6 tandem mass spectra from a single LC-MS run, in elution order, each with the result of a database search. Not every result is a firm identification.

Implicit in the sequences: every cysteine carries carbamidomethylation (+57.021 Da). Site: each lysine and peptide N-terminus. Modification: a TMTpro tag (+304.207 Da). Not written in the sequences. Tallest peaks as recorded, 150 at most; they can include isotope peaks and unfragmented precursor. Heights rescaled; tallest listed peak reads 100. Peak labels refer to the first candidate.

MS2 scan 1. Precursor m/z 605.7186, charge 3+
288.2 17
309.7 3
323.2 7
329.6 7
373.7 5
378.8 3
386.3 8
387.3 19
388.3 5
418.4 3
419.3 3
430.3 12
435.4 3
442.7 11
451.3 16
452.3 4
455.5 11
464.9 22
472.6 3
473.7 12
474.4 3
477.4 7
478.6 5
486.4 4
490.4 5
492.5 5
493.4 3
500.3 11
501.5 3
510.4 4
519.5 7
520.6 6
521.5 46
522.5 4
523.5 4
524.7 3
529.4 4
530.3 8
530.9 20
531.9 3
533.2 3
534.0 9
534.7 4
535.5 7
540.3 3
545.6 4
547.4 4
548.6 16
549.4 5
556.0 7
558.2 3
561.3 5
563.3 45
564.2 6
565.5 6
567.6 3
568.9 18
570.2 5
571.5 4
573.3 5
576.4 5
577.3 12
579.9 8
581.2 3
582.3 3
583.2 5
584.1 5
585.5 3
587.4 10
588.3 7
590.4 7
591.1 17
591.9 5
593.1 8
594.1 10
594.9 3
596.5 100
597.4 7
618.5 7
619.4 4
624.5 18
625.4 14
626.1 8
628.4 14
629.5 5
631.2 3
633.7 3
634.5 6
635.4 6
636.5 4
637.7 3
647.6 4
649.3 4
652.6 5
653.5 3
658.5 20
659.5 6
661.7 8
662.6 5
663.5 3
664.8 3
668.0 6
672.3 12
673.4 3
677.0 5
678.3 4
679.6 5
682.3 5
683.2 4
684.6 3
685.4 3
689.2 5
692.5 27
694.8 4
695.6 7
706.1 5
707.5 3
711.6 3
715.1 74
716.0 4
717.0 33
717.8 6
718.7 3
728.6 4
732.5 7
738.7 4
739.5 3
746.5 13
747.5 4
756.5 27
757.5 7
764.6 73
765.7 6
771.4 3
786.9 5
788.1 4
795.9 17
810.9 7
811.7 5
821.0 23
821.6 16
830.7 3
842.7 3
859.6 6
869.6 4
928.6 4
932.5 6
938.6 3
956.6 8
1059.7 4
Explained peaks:
y2+ +LR: 288.2
y3+ +V: 387.3
y4+ +L: 500.3
y5+ +Q: 628.4
y6+ +Q: 756.5
y7+ +L: 869.6
y8+ +S: 956.6
b3+ +TLV: 618.5
b4+ +Q: 746.5
b5+ +L: 859.6
b6++ +S: 473.7
b7+ +L: 1059.7
b7++: 530.3
b9++ +QQ: 658.5
b10++ +L: 715.1
b11++ +V: 764.6
b12++ +L: 821.0
b6-H2O++: 464.9
b7-H2O++: 521.5
y3+ isotope: 388.3
y4+ isotope: 501.5
b3+ isotope: 619.4
y5+ isotope: 629.5
b4+ isotope: 747.5
y6+ isotope: 757.5
Matches:
#1 TLVQLSLQQLVLR [fairly high]
Modifications: only the fixed ones
Mass error: +1.4 ppm

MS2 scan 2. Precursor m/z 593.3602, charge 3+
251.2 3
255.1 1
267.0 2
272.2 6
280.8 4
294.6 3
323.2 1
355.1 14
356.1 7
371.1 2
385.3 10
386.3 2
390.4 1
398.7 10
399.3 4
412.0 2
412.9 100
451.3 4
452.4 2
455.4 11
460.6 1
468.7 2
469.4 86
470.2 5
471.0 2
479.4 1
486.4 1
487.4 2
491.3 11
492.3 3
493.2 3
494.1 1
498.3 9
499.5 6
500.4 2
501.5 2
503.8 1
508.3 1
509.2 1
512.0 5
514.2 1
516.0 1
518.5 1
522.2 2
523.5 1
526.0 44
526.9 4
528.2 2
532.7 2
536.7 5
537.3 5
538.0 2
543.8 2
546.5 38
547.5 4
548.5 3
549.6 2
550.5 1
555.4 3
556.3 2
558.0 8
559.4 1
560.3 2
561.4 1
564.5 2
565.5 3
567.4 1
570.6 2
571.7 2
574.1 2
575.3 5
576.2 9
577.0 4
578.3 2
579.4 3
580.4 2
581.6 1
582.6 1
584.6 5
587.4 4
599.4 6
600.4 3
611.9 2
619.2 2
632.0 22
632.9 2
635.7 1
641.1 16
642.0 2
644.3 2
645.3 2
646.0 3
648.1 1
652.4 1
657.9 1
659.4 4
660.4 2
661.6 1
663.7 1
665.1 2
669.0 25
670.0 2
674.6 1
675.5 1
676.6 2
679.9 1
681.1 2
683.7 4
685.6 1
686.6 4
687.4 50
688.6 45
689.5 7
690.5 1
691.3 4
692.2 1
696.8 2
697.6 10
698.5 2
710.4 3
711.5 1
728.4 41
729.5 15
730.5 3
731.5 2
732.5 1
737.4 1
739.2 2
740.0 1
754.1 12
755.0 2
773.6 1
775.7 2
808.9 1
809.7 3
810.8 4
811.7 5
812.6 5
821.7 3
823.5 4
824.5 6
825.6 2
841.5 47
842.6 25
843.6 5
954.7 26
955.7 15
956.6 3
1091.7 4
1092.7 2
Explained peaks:
y2+ +PR: 272.2
y3+ +L: 385.3
y4+ +L: 498.3
y5+ +T: 599.4
y6+ +E: 728.4
y7+ +L: 841.5
y8+ +L: 954.7
y9+ +H: 1091.7
y9++: 546.5
b1+ +W: 491.3
b3+ +PV: 687.4
b4+ +H: 824.5
b4++: 412.9
b5++ +L: 469.4
b6++ +L: 526.0
b8++ +ET: 641.1
b9++ +L: 697.6
b10++ +L: 754.1
b8-H2O++: 632.0
a3+: 659.4
y3+ isotope: 386.3
b1+ isotope: 492.3
y6+ isotope: 729.5
b4+ isotope: 825.6
y7+ isotope: 842.6
y8+ isotope: 955.7
y9+ isotope: 1092.7
Matches:
#1 WPVHLLETLLPR [high]
Modifications: only the fixed ones
Mass error: +0.7 ppm

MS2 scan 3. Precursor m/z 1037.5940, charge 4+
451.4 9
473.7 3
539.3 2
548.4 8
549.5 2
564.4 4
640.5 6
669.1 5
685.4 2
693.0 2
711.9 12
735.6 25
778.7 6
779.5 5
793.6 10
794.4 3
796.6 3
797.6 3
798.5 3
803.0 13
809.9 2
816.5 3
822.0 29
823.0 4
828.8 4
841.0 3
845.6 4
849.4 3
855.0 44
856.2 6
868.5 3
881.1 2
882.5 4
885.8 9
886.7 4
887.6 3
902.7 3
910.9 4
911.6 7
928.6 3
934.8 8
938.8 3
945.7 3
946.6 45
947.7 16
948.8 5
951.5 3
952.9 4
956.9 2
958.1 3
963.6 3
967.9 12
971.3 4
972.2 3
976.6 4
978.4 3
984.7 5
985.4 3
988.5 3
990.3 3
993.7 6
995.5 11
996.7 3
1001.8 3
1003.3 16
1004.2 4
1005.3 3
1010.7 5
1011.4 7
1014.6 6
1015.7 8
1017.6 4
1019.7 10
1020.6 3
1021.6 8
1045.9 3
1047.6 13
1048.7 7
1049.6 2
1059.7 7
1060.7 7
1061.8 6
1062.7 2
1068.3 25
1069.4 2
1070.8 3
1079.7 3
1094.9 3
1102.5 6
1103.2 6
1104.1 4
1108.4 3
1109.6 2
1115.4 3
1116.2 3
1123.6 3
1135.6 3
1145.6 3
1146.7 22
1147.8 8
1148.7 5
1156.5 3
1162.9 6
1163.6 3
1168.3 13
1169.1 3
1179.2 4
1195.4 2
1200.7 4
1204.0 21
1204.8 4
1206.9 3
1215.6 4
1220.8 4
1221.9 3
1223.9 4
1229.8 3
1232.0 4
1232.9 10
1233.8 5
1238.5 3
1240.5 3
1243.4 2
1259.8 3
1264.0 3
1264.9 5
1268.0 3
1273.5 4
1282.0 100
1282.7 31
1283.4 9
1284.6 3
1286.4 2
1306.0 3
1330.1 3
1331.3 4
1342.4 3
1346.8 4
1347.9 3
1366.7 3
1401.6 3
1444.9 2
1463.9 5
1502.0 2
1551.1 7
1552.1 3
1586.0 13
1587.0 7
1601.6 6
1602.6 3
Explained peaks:
y1+ +K: 451.4
y2+ +I: 564.4
y6+: 946.6
y7+ +T: 1047.6
y8+ +V: 1146.7
y9+ +L: 1259.8
y10+ +S: 1346.8
y13+ +PAA: 1586.0
y13++: 793.6
b10+: 1366.7
b16++: 967.9
b17++ +A: 1003.3
b21++: 1168.3
b22++ +A: 1204.0
b24++ +GV: 1282.0
y6+ isotope: 947.7
y7+ isotope: 1048.7
y8+ isotope: 1147.8
y10+ isotope: 1347.9
y13+ isotope: 1587.0
Matches:
#1 LLLADENGHVGGLNLLAAGAMAGVPAASLVTPADVIK [high]
Modifications: only the fixed ones
Mass error: +2.3 ppm

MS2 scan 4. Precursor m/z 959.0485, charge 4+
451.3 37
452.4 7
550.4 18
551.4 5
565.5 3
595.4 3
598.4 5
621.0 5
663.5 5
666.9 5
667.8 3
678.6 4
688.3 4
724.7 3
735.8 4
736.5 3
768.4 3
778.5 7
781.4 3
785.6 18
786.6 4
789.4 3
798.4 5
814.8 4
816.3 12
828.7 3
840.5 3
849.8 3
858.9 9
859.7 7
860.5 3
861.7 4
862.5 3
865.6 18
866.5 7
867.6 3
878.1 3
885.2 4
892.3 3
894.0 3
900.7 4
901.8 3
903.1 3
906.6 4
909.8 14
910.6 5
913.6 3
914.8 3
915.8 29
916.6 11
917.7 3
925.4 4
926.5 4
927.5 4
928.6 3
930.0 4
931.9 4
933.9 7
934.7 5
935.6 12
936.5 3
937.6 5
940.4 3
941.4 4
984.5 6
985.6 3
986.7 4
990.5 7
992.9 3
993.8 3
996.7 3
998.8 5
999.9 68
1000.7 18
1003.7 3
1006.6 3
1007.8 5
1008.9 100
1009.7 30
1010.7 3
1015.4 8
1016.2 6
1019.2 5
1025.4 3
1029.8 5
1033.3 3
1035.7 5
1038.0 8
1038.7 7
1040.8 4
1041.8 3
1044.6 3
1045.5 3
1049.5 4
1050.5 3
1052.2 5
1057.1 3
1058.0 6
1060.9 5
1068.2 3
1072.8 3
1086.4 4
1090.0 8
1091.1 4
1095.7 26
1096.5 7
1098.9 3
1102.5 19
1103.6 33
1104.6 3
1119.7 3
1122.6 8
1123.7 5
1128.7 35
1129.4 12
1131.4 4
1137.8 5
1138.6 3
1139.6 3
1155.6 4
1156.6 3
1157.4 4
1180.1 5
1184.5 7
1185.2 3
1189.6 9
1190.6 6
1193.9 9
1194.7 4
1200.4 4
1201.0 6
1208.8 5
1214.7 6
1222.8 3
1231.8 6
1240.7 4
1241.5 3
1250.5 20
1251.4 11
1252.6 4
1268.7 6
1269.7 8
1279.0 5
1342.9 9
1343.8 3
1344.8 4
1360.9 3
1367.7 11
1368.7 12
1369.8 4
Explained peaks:
y1+ +K: 451.3
y2+ +V: 550.4
y3+ +L: 663.5
y4+ +D: 778.5
y5+ +S: 865.6
y7+ +GI: 1035.7
y14++: 909.8
b9++: 785.6
b10++ +F: 858.9
b11++ +L: 915.8
b13++ +SV: 1008.9
b16++ +PCI: 1193.9
b17++ +L: 1250.5
b19++ +GQ: 1342.9
b13-H2O++: 999.9
y1+ isotope: 452.4
y2+ isotope: 551.4
y5+ isotope: 866.5
Matches:
#1 GLYGIKDDVFLSVPCILGQNGISDLVK [high]
Modifications: only the fixed ones
Mass error: +0.5 ppm

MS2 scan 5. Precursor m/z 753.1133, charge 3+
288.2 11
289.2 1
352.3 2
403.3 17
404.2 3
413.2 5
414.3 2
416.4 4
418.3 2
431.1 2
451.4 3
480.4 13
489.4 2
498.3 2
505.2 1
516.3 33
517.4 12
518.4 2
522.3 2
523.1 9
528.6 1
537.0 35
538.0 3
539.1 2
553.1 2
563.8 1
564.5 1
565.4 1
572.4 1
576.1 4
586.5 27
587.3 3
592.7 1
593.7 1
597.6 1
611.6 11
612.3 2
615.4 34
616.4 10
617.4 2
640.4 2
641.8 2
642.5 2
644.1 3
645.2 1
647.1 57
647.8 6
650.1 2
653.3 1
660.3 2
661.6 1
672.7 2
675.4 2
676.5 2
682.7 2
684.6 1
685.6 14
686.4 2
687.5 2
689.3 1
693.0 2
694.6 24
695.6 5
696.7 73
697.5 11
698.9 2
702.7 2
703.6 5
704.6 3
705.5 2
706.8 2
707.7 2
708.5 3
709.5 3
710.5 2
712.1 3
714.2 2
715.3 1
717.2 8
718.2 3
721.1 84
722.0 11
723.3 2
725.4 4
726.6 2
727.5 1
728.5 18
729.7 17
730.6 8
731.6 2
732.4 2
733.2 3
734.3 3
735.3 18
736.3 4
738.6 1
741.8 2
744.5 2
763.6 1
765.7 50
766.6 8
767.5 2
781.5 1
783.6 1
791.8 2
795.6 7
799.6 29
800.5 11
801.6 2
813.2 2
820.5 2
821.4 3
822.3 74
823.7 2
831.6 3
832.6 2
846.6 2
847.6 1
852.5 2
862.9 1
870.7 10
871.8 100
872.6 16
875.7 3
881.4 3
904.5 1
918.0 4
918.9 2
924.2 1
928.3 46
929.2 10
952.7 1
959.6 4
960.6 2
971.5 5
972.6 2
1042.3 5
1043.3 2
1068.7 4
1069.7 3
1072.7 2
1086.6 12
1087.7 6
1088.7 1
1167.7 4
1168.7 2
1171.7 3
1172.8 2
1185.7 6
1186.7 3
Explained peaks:
y2+ +LR: 288.2
y3+ +D: 403.3
y4+ +I: 516.3
y5+ +V: 615.4
y6+ +L: 728.5
y7+ +A: 799.6
y9+ +TA: 971.5
y10+ +D: 1086.6
y11+ +V: 1185.7
b3+ +LVW: 703.6
b4+ +Q: 831.6
b5+ +Q: 959.6
b5++: 480.4
b6+ +L: 1072.7
b6++: 537.0
b7+ +V: 1171.7
b7++: 586.5
b9++ +DT: 694.6
b11++ +AA: 765.7
b12++ +L: 822.3
b13++ +V: 871.8
b14++ +I: 928.3
b10-H2O++: 721.1
a2+: 489.4
a3+: 675.4
b9-H2O++ or b3-H2O+: 685.6
y3+ isotope: 404.2
y5+ isotope: 616.4
b3+ isotope: 704.6
y7+ isotope: 800.5
b4+ isotope: 832.6
b5+ isotope: 960.6
y9+ isotope: 972.6
y10+ isotope: 1087.7
b7+ isotope: 1172.8
y11+ isotope: 1186.7
Matches:
#1 LVWQQLVDTAALVIDLR [high]
Modifications: only the fixed ones
Mass error: +0.6 ppm

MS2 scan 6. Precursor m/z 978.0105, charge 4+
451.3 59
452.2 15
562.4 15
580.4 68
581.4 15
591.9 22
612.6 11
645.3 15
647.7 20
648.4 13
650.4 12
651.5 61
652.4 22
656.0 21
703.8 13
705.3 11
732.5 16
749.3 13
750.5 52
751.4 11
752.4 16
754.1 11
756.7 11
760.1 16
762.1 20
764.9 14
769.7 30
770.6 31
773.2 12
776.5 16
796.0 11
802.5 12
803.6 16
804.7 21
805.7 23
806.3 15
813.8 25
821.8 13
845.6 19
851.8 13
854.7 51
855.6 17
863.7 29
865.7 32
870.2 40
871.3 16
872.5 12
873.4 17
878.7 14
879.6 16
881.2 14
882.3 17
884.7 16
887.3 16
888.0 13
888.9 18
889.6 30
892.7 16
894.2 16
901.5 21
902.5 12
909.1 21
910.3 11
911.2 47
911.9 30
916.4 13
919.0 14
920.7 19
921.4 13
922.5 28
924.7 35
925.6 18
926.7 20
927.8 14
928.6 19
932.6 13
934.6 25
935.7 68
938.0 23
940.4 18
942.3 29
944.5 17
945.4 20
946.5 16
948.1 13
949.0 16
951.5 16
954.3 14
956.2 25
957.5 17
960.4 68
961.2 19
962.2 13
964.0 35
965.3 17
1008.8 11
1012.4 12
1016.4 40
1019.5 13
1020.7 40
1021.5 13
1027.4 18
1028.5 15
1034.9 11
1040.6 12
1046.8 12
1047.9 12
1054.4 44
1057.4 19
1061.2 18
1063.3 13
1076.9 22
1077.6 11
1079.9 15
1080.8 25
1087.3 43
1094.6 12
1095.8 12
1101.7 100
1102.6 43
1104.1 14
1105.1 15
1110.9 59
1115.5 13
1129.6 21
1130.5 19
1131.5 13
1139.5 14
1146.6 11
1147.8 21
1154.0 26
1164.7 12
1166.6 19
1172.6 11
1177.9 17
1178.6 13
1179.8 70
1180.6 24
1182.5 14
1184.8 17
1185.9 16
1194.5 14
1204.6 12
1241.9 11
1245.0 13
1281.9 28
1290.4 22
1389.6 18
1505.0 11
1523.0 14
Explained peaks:
y1+ +K: 451.3
y2+ +E: 580.4
y3+ +A: 651.5
y4+ +V: 750.5
y5+ +L: 863.7
y8+ +SAY: 1184.8
y13++: 854.7
y16++ +GQF: 1020.7
b15++: 935.7
b16++ +G: 964.0
b18++ +QF: 1101.7
b20++ +GV: 1179.8
b22++ +GF: 1281.9
y1+ isotope: 452.2
y2+ isotope: 581.4
y3+ isotope: 652.4
y4+ isotope: 751.4
Matches:
#1 AFM[Oxidation]EALQAGADISMIGQFGVGFYSAYLVAEK [medium]
#2 AFMEALQAGADISM[Oxidation]IGQFGVGFYSAYLVAEK [very low]

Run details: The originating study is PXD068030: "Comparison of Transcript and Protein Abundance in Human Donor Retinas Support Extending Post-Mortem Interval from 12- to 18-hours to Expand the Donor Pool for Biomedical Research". The sample is from Homo sapiens. Proteins were cut into peptides with trypsin. Mass spectrometer Orbitrap Eclipse, fragmentation CID. Fragment tolerance: 0.5 m/z.